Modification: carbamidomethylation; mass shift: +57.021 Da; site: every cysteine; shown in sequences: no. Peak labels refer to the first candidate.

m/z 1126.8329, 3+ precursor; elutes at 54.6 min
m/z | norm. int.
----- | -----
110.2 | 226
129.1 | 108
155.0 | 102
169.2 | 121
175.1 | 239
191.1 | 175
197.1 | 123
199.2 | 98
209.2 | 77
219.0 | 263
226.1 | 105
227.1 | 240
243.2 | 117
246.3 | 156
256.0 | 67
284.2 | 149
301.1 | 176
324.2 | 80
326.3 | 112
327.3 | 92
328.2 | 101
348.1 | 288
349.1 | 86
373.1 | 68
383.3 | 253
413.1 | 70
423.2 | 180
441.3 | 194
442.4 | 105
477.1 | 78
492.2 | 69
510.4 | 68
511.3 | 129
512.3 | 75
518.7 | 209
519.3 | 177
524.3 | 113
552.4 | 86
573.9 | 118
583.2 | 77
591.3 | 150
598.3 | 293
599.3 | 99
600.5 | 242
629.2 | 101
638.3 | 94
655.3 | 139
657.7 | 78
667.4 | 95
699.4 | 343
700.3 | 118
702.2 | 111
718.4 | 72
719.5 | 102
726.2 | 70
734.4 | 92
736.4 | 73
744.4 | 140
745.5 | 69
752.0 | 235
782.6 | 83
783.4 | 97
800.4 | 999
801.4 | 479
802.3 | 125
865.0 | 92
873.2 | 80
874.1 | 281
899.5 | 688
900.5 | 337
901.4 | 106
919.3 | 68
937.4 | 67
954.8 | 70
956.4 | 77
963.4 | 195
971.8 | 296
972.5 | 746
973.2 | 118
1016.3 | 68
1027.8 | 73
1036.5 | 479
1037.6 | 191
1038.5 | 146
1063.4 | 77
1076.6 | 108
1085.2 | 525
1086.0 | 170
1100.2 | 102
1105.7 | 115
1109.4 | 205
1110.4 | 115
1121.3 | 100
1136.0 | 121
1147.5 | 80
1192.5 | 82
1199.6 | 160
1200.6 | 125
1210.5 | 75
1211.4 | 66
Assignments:
175.1 → y1
246.3 → y2
383.3 → y3
511.3 → y4
598.3 → y5
699.4 → y6
800.4 → y7
899.5 → y8
1036.5 → y9
518.7 → y9^2
1199.6 → y10
600.5 → y10^2
874.1 → y15^2
583.2 → y15^3
1085.2 → y19^2
1136.0 → y20^2
219.0 → b2
348.1 → b3
477.1 → b4
937.4 → b7
1109.4 → b9
1210.5 → b10
783.4 → y7-NH3
919.3 → b7-H2O
1192.5 → b10-H2O
191.1 → a2
599.3 → y5 iso1
700.3 → y6 iso1
801.4 → y7 iso1
900.5 → y8 iso1
1037.6 → y9 iso1
1110.4 → b9 iso1
1200.6 → y10 iso1
1211.4 → b10 iso1
Potential peptides: {"M[+15.9949]AEENKW[+31.9898]TATPEPVEDTSDYHVTTSQHAR": "probable, 90%"}
Chemical formula: C141H212N40O55S | Precursor mass error: +0.8 ppm | Explained intensity: 50% | Backbone bonds with an ion: 17 of 28 | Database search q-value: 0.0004 | Neutral mass: 3377.477 Da | Residues the ladder does not order: M1-A2, N5-W7, T8-A9, P11-V14, E15-D19

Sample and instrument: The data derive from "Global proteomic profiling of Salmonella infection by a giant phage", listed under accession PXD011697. Organism: Salmonella phage SPN3US. The sample: material: cells; medium: M9CA medium with glucose. Proteolysis: trypsin. The measurements were made on Orbitrap Fusion Lumos. Low-resolution MS/MS; allow 0.5 m/z on fragment masses.